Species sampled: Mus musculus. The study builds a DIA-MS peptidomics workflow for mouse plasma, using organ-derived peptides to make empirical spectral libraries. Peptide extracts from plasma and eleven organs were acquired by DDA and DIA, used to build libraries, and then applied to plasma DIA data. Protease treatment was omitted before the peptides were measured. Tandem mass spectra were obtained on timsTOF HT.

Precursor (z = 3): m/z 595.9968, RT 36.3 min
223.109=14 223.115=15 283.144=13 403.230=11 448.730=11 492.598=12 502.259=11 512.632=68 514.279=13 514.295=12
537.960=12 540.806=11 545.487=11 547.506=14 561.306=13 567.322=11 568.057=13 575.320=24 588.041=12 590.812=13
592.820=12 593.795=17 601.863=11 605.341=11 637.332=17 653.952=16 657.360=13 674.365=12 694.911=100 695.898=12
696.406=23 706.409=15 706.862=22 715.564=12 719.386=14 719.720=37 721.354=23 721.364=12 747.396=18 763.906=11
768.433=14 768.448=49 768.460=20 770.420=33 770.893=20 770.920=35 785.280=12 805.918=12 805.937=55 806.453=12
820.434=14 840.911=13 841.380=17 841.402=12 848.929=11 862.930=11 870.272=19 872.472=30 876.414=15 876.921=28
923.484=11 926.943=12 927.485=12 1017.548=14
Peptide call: SYFPKKISELDAFLK
Reliability: 90%
Modifications: none
Theoretical neutral mass: 1784.9713 Da
Precursor mass error: -1.5 ppm
Cleavages seen: 5 of 14
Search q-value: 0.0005
Source protein: Proteasome activator complex subunit 1 (Psme1, P97371)
Taxon: Mus musculus
Residues the ladder does not order: S1-Y2, P4-E9, L10-F13
Fragment ions: 694.911 = y12^2 | 512.632 = y13^3 | 768.448 = y13^2 | 575.320 = y5-H2O | 706.409 = y6 | 223.109 = a2 | 820.434 = b14^2 | 1017.548 = y9-H2O | 763.906 = b13^2